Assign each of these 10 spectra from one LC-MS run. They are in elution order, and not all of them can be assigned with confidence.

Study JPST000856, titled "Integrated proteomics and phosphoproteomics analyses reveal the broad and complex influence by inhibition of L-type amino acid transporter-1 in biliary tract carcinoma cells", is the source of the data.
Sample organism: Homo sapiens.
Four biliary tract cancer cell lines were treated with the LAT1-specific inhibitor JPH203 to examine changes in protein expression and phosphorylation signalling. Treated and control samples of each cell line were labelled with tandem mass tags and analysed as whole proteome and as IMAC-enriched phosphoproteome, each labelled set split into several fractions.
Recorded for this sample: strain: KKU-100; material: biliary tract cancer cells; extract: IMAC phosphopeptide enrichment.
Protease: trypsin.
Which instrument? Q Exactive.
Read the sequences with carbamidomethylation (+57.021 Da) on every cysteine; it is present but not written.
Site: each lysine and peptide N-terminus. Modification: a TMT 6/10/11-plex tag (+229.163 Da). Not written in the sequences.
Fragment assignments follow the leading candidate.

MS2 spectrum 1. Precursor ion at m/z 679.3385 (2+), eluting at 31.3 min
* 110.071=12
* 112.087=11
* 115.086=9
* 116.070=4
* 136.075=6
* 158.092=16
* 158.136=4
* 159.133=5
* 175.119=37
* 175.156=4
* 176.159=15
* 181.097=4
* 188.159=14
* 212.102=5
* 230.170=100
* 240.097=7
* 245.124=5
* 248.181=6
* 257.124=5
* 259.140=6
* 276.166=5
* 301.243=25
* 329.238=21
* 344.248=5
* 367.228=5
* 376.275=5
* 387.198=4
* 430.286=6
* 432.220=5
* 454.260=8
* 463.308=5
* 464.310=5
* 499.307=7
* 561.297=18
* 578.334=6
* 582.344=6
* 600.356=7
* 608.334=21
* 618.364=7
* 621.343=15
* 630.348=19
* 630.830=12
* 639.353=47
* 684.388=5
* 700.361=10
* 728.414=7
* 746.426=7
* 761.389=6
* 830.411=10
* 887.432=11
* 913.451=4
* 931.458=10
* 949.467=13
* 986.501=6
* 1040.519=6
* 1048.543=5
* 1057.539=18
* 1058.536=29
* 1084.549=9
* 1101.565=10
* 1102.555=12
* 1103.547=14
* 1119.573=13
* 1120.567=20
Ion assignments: 112.087 [imm(R-17)]; 158.092 [y1-17]; 175.119 [y1]; 230.170 [cleaved tag]; 259.140 [y2-17]; 276.166 [y2]; 301.243 [a1]; 329.238 [b1]; 387.198 [y3-17]; 430.286 [b2]; 499.307 [b3-98]; 600.356 [b4-98]; 630.348 [prec-98^2]; 728.414 [b5-98]; 761.389 [y6]; 830.411 [y7-98]; 931.458 [y8-98]
Leading candidate: VTS[Phospho]TQQQTR
Chance of being right: 0.95
PTMs: phosphorylation on S3
Explained intensity: 39%
Order taken from the database: T4-Q7

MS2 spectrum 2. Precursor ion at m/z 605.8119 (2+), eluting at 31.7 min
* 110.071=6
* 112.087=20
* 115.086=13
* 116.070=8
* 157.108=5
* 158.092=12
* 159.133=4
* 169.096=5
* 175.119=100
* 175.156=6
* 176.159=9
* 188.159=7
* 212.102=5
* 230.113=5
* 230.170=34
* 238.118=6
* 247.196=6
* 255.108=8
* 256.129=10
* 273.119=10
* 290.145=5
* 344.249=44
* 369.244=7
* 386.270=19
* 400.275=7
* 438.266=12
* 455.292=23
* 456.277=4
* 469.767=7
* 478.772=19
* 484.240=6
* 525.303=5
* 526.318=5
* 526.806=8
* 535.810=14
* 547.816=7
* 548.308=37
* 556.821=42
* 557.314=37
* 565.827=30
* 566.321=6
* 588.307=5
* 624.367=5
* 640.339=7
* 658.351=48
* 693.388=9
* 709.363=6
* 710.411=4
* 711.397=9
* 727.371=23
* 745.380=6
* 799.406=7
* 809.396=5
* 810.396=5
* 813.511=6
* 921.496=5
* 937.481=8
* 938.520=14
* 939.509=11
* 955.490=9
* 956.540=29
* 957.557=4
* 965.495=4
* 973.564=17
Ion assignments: 112.087 [imm(R-17)]; 157.108 [y1-18]; 158.092 [y1-17]; 175.119 [y1]; 230.170 [cleaved tag]; 238.118 [internal PAS-18]; 256.129 [internal PAS]; 273.119 [y2-17]; 290.145 [y2]; 386.270 [b1]; 455.292 [b2-98]; 469.767 [b7-98^2]; 484.240 [internal PASID]; 556.821 [prec-98^2]; 640.339 [y6-18]; 658.351 [y6]; 710.411 [b5-98]; 727.371 [y7-98]; 938.520 [b7-98]
Leading candidate: RS[Phospho]PASIDR
Chance of being right: 0.85
Other possibilities: RSPAS[Phospho]IDR 0.10
Positional isomers that this scan does not fully resolve.
PTMs: phosphorylation on S2
Explained intensity: 45%
Order taken from the database: P3-I6

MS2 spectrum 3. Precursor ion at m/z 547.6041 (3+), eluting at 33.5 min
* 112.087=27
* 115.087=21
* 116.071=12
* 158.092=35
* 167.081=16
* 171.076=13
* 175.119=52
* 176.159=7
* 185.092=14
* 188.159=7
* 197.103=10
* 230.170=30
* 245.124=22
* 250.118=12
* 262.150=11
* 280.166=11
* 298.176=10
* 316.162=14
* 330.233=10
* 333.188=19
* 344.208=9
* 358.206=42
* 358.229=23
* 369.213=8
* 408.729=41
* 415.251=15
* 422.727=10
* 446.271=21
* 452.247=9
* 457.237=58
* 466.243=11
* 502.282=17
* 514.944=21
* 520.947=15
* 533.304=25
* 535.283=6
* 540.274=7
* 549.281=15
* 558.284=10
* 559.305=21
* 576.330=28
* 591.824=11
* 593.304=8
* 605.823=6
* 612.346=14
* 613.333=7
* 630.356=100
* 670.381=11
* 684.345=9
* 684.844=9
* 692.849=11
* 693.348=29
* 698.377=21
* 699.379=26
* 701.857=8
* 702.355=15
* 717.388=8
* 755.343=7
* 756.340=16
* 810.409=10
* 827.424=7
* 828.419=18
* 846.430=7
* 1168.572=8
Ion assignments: 112.087 [imm(R-17)]; 158.092 [y1-17]; 167.081 [internal PS-18]; 175.119 [y1]; 185.092 [internal PS]; 230.170 [cleaved tag]; 245.124 [y2-17]; 262.150 [y2]; 280.166 [internal PSL-18]; 298.176 [internal PSL]; 316.162 [y3-17]; 330.233 [a1]; 333.188 [y3]; 358.206 [b5^2]; 358.229 [b1]; 369.213 [internal PSLA]; 415.251 [b2]; 422.727 [b6^2]; 446.271 [y4]; 457.237 [b7-98^2]; 502.282 [b3]; 514.944 [prec-98^3]; 533.304 [y5]; 549.281 [b9-98^2]; 559.305 [b4]; 593.304 [y12-98^2]; 605.823 [b10-98^2]; 612.346 [y6-18]; 613.333 [y6-17]; 630.356 [y6]; 698.377 [b5-17]; 699.379 [y7-98]; 827.424 [b6-17]; 828.419 [y8-98]
Leading candidate: QGSGRES[Phospho]PSLASR
Chance of being right: 0.99
PTMs: phosphorylation on S7
Explained intensity: 67%
Order taken from the database: none

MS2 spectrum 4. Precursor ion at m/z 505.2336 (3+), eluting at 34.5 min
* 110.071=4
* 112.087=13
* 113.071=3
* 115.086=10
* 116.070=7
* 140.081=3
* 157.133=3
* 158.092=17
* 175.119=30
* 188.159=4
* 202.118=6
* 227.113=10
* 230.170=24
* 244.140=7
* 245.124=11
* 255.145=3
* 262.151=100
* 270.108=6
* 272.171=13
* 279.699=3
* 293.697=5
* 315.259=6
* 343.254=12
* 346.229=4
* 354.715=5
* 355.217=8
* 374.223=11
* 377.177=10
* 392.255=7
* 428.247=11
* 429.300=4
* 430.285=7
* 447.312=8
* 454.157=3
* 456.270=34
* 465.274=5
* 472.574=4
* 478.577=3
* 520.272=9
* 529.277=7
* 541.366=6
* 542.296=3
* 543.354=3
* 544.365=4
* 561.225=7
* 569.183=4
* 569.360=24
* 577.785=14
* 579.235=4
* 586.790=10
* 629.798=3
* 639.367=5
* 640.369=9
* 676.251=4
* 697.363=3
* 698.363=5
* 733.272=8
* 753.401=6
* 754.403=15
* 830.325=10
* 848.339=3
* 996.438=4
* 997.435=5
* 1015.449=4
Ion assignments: 112.087 [imm(R-17)]; 158.092 [y1-17]; 175.119 [y1]; 230.170 [cleaved tag]; 244.140 [y2-18]; 245.124 [y2-17]; 262.151 [y2]; 270.108 [internal PGD]; 293.697 [b3^2]; 315.259 [a1]; 343.254 [b1]; 377.177 [y3]; 428.247 [b6^2]; 430.285 [b2]; 472.574 [prec-98^3]; 520.272 [b8-98^2]; 561.225 [y5-98]; 569.360 [b3-17]; 577.785 [b9-98^2]; 676.251 [y6-98]; 733.272 [y7-98]; 830.325 [y8-98]
Leading candidate: ISRPGDS[Phospho]DDSR
Chance of being right: 0.99
PTMs: phosphorylation on S7
Explained intensity: 56%
Order taken from the database: P4-D6, S7-D8

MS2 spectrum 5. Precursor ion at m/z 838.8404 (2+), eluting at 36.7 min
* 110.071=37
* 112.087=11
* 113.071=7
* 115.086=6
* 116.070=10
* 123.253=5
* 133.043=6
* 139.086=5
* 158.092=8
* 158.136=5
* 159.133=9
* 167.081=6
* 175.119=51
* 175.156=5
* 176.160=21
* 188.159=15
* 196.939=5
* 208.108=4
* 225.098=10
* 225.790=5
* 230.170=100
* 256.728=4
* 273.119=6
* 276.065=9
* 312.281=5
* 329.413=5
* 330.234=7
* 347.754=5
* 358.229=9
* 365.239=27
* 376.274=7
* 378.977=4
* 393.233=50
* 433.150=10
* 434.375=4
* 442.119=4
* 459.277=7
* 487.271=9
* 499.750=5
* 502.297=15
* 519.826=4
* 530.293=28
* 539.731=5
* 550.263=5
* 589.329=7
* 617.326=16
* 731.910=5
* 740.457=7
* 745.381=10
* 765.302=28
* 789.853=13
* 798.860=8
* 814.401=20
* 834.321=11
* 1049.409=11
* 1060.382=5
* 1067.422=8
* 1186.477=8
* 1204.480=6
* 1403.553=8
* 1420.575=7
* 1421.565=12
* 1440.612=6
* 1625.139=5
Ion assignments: 110.071 [imm(H)]; 112.087 [imm(R-17)]; 133.043 [imm(C(cam))]; 158.092 [y1-17]; 175.119 [y1]; 225.098 [internal HS]; 230.170 [cleaved tag]; 273.119 [y2-17]; 276.065 [internal CD]; 365.239 [a1]; 393.233 [b1]; 433.150 [y3-17]; 499.750 [b7-98^2]; 502.297 [a2]; 530.293 [b2]; 539.731 [b7-18^2]; 589.329 [a3]; 617.326 [b3]; 745.381 [b4]; 765.302 [y6]; 789.853 [prec-98^2]; 814.401 [b5-98]; 834.321 [y7-98]; 1049.409 [y9-98]; 1186.477 [y10-98]
Leading candidate: YHSQS[Phospho]PSMCDR
Chance of being right: 0.99
PTMs: phosphorylation on S5
Explained intensity: 66%
Order taken from the database: P6-D10

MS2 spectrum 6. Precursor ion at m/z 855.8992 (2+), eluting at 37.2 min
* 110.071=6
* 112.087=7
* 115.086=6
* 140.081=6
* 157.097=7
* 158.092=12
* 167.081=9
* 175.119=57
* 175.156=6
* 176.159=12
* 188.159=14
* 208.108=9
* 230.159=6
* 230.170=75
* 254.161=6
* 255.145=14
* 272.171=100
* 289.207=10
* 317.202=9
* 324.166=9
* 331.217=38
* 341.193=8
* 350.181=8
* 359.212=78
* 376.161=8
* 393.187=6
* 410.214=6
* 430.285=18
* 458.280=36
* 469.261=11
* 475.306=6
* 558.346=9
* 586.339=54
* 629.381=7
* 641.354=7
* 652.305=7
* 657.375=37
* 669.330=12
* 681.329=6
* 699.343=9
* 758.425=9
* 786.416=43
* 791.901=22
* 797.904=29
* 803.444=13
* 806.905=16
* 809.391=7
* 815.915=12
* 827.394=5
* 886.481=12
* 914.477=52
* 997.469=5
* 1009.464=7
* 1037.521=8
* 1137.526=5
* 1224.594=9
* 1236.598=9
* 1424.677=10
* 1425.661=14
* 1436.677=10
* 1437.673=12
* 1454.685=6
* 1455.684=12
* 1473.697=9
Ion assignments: 112.087 [imm(R-17)]; 158.092 [y1-17]; 175.119 [y1]; 230.170 [cleaved tag]; 254.161 [y2-18]; 255.145 [y2-17]; 272.171 [y2]; 331.217 [a1]; 341.193 [y3-98]; 359.212 [b1]; 430.285 [a2]; 458.280 [b2]; 558.346 [a3]; 586.339 [b3]; 629.381 [a4]; 657.375 [b4]; 699.343 [y7-98]; 758.425 [a5]; 786.416 [b5]; 806.905 [prec-98^2]; 827.394 [y8-98]; 886.481 [a6]; 914.477 [b6]
Leading candidate: EVQAEQPSSSS[Phospho]PR
Chance of being right: 0.95
PTMs: phosphorylation on S11
Explained intensity: 65%
Order taken from the database: P7-S11

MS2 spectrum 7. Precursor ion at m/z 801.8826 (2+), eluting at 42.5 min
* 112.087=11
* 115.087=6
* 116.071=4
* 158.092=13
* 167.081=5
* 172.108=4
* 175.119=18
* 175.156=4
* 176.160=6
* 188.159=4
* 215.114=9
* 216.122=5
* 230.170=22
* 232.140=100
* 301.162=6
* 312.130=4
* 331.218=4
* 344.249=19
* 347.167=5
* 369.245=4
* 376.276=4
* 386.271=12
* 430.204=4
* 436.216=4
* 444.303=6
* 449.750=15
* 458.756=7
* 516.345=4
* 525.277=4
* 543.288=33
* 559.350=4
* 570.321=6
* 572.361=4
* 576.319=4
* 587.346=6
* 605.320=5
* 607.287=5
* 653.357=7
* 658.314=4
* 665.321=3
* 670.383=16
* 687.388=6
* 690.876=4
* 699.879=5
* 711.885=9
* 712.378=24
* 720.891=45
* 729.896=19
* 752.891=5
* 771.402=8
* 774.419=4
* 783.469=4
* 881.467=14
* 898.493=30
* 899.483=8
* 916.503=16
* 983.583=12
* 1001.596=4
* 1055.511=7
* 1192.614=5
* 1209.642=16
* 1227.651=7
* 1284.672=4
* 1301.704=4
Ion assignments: 112.087 [imm(R-17)]; 158.092 [y1-17]; 175.119 [y1]; 215.114 [y2-17]; 230.170 [cleaved tag]; 232.140 [y2]; 347.167 [y3]; 386.271 [b1]; 430.204 [y4-64]; 449.750 [b6-98^2]; 543.288 [y5-64]; 559.350 [a3]; 570.321 [b3-17]; 587.346 [b3]; 607.287 [y5]; 658.314 [y6-64]; 670.383 [b4-98]; 752.891 [prec-98^2]; 771.402 [y7-64]; 783.469 [b5-98]; 898.493 [b6-98]
Leading candidate: RSNT[Phospho]LDIM[Oxidation]DGR
Chance of being right: 0.98
PTMs: phosphorylation on T4 and oxidation on M8
Explained intensity: 49%
Order taken from the database: S2-N3, T4-D6, I7-M8

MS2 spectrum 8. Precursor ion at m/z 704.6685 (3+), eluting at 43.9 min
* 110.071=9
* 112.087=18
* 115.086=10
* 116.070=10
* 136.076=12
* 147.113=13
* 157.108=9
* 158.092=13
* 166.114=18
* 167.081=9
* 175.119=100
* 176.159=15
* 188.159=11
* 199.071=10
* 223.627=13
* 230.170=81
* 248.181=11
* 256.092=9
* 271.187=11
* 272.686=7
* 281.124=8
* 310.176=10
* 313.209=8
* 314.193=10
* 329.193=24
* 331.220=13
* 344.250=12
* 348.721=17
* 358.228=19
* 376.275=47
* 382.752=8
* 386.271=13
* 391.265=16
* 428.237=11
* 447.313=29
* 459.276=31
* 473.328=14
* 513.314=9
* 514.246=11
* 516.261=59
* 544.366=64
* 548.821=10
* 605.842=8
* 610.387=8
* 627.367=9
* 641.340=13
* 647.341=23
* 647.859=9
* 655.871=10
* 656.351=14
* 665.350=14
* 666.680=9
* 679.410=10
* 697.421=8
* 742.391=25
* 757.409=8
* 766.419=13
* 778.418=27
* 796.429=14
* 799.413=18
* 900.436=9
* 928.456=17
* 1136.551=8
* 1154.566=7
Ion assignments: 230.170 [cleaved tag]; 272.686 [y3^2]; 358.228 [b1]; 376.275 [y1]; 447.313 [y2]; 459.276 [b2]; 544.366 [y3]; 627.367 [b4]; 742.391 [b5]; 799.413 [b6]; 928.456 [b7]
Leading candidate: QTPADGEAS[Phospho]GESEPAK
Chance of being right: 0.60
Other possibilities: QTPADGEASGES[Phospho]EPAK 0.40
Positional isomers that this scan does not fully resolve.

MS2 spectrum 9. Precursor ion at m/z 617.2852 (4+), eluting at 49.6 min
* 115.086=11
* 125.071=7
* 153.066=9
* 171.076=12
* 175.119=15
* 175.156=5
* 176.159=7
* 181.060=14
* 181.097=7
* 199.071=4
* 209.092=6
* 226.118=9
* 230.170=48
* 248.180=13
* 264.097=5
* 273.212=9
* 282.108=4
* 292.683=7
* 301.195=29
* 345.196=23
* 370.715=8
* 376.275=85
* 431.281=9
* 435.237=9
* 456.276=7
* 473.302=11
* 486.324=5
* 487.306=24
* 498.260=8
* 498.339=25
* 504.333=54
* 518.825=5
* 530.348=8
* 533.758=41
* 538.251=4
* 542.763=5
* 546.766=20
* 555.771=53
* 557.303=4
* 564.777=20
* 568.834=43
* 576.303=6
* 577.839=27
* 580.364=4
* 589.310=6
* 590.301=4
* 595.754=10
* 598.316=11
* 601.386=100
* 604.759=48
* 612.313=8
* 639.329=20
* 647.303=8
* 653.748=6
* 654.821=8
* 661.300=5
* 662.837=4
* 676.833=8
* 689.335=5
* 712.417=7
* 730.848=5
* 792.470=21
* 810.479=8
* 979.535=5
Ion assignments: 230.170 [cleaved tag]; 292.683 [y3-17^2]; 301.195 [y3^2]; 370.715 [b5-98^2]; 376.275 [y1]; 435.237 [b6-98^2]; 456.276 [b2-17]; 473.302 [b2]; 486.324 [y2-18]; 487.306 [y2-17]; 504.333 [y2]; 601.386 [y3]; 604.759 [b9-98^2]; 653.748 [b9^2]; 661.300 [b10-98^2]; 712.417 [y4-18]
Leading candidate: SRPTS[Phospho]EGS[Phospho]DIESTEPQK
Chance of being right: 0.65
Other possibilities: SRPT[Phospho]SEGS[Phospho]DIESTEPQK 0.30
Positional isomers that this scan does not fully resolve.

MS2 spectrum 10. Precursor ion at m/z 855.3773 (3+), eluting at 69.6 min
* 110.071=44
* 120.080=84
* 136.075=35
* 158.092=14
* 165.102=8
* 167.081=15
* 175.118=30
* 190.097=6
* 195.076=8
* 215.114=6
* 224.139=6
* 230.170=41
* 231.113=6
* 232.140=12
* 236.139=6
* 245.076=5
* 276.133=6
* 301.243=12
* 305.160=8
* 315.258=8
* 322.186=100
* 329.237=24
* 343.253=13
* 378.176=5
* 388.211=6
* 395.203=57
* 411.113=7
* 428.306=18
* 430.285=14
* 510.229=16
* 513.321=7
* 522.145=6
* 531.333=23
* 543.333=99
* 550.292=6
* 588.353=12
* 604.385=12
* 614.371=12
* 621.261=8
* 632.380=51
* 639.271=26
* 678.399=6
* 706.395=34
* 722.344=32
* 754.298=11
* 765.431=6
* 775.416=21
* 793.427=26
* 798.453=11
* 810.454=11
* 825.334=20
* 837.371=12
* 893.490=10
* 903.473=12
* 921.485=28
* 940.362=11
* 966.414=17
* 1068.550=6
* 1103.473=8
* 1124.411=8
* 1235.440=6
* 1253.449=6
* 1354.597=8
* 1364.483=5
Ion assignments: 110.071 [imm(H)]; 120.080 [imm(F)]; 158.092 [y1-17]; 175.118 [y1]; 230.170 [cleaved tag]; 245.076 [internal ED]; 305.160 [y2-17]; 315.258 [a1]; 322.186 [y2]; 343.253 [b1]; 430.285 [b2]; 513.321 [b3-18]; 531.333 [b3]; 604.385 [a4]; 614.371 [b4-18]; 632.380 [b4]; 722.344 [y6]; 798.453 [b6-98]; 837.371 [y7]; 966.414 [y8]; 1103.473 [y9]
Leading candidate: LSTTPS[Phospho]PTSS[Phospho]LHEDGVEDFR
Chance of being right: 0.40
Other possibilities: LSTTPS[Phospho]PTS[Phospho]SLHEDGVEDFR 0.25; LSTTPS[Phospho]PT[Phospho]SSLHEDGVEDFR 0.20; LSTTPSPTS[Phospho]S[Phospho]LHEDGVEDFR 0.05
Positional isomers that this scan does not fully resolve.